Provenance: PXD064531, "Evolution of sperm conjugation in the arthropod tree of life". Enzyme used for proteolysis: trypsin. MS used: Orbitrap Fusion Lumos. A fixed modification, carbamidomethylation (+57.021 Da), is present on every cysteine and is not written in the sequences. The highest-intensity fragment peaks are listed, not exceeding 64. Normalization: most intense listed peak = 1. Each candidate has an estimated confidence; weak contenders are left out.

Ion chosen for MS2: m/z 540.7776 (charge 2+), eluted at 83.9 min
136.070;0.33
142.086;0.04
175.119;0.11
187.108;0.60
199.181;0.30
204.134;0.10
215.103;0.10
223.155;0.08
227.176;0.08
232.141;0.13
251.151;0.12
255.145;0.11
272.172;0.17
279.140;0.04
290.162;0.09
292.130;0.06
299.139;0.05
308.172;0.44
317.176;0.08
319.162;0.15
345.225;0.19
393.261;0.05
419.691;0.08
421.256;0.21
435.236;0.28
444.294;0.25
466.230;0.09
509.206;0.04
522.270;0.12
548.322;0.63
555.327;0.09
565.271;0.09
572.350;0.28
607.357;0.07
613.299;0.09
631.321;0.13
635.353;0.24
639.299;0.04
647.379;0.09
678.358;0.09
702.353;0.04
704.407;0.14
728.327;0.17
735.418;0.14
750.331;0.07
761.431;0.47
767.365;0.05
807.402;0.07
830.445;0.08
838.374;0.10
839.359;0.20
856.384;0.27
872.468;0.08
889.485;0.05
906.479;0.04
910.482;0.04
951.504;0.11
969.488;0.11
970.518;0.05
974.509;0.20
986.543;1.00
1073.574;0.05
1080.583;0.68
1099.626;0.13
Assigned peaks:
175.12 y(1)
232.14 y(2)
345.23 y(3)
444.29 y(4)
572.35 y(5)
735.42 y(6)
509.21 b(4)
555.33 y(5)-NH3
ID: [Gln->pyro-Glu]-QAYYQVLGR
Confidence: 0.90
Elemental formula: C50H73N13O14
Precursor error: +0.6 ppm
Matched intensity: 12%
Neutral mass: 1079.541 Da